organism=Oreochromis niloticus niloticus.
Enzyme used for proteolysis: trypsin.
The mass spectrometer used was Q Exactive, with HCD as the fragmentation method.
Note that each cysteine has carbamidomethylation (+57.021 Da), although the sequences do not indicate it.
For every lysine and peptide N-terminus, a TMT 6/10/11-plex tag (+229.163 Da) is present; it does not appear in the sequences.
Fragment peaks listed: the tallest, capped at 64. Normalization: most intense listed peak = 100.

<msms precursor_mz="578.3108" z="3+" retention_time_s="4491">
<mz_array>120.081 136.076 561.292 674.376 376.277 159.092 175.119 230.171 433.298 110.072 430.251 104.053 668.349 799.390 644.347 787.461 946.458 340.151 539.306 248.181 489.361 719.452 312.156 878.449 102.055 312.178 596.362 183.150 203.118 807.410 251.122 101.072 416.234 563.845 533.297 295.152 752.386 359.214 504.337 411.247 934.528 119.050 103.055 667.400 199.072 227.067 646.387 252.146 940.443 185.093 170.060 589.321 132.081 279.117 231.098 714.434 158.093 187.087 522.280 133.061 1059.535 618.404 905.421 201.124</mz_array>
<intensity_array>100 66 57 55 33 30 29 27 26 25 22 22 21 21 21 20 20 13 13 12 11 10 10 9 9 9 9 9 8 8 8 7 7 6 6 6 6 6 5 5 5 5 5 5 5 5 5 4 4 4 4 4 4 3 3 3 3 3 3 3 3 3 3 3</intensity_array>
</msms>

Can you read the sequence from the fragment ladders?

With m/z 578.3108 and charge 3+, the precursor has a neutral mass of 1731.911 Da.

From the C-terminus, the y series, with water plus one proton (19.018) as its origin:
y1 175.119: +156.101 = R
y2 312.178: +137.059 = H
y3 411.247: +99.069 = V
y4 539.306: +128.059 = Q
y5 668.349: +129.043 = E
y6 799.390: +131.041 = M
y7 946.458: +147.068 = F
y8 1059.535: +113.077 = L/I
The whole peptide (MH+) lies 673.38 above the last y ion, matching a stretch of undetermined residues

The b ladder begins at 1.007 (a proton) and is read from the N-terminus:
b1 359.214: +358.207 = E with the terminal +229.16
b2 430.251: +71.037 = A
b3 561.292: +131.041 = M
b4 674.376: +113.084 = L/I
b5 787.461: +113.085 = L/I
b6 934.528: +147.067 = F

It matches EAMLIFMEQVHR, which is 1731.900 Da by calculation. The mass differences alone cannot distinguish L from I.

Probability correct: 99%
What each peak is: 175.119 y1, 312.178 y2, 411.247 y3, 539.306 y4, 668.349 y5, 799.390 y6, 946.458 y7, 1059.535 y8, 359.214 b1, 430.251 b2, 561.292 b3, 674.376 b4, 787.461 b5, 934.528 b6, 158.093 y1-NH3, 295.152 y2-NH3, 522.280 y4-NH3, 533.297 a3, 251.122 int FM-CO, 279.117 int FM, 101.072 immonium Q, 102.055 immonium E, 104.053 immonium M, 110.072 immonium H, 120.081 immonium F, 230.171 whole tag